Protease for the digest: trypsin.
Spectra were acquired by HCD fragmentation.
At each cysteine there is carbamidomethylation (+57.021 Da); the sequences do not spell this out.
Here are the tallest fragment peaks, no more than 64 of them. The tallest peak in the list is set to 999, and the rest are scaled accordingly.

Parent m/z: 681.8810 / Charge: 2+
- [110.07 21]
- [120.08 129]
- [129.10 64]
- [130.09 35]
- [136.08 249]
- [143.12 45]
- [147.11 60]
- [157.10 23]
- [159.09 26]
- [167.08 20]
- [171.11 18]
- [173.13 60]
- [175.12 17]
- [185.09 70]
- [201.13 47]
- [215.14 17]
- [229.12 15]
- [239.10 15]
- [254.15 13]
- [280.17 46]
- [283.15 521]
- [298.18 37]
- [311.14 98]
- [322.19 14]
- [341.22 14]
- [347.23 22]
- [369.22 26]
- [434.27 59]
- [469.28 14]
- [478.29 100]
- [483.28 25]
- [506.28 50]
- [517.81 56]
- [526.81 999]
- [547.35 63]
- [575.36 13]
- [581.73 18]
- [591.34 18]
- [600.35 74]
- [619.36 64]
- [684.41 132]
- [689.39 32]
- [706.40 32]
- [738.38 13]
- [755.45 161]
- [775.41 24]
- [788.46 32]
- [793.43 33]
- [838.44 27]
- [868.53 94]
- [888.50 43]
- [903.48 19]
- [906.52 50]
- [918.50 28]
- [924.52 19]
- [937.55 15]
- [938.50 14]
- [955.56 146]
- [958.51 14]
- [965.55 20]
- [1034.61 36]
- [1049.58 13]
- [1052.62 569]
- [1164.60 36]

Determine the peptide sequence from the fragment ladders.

With m/z 681.8810 and charge 2+, the precursor has a neutral mass of 1361.747 Da.

For the y series, read from the C-terminus and start from water plus a proton (19.018):
y1 147.11: +128.09 = K
y3 347.23: +200.12 = a gap that could be L/I + S, or T + V
y4 434.27: +87.04 = S
y5 547.35: +113.08 = L/I
y6 684.41: +137.06 = H
y7 755.45: +71.04 = A
y8 868.53: +113.08 = L/I
y9 955.56: +87.03 = S
y10 1052.62: +97.06 = P
Mass difference, last y ion to MH+: 310.13 = a gap that could be F + Y

Partial sequence: <310.13>PSLAHLS<200.12>K. Leu and Ile weigh the same, so both are written L.

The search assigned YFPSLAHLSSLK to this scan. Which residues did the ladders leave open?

Gap 310.13 -> YF (310.132)
Gap 200.12 -> SL (200.116)
Total: 1361.734 Da calculated, 1361.747 Da from the precursor.

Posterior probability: 0.99
Labelled peaks:
526.81,y10++
1052.62,y10
283.15,a2
136.08,immonium Y
755.45,y7
955.56,y9
684.41,y6
120.08,immonium F
478.29,y9++
311.14,b2
868.53,y8
600.35,y11++
185.09,int. PS
129.10,y1-H2O
619.36,int. PSLAHL
547.35,y5
147.11,y1
173.13,int. SL-CO
434.27,y4
517.81,y10-H2O++
506.28,int. PSLAH
201.13,int. SL
280.17,int. PSL-H2O
298.18,int. PSL
1034.61,y10-H2O
130.09,y1-NH3
369.22,int. PSLA
157.10,int. PS-CO
347.23,y3
110.07,immonium H
167.08,int. PS-H2O
591.34,y11-H2O++
937.55,y9-H2O
469.28,y9-H2O++
322.19,int. LAH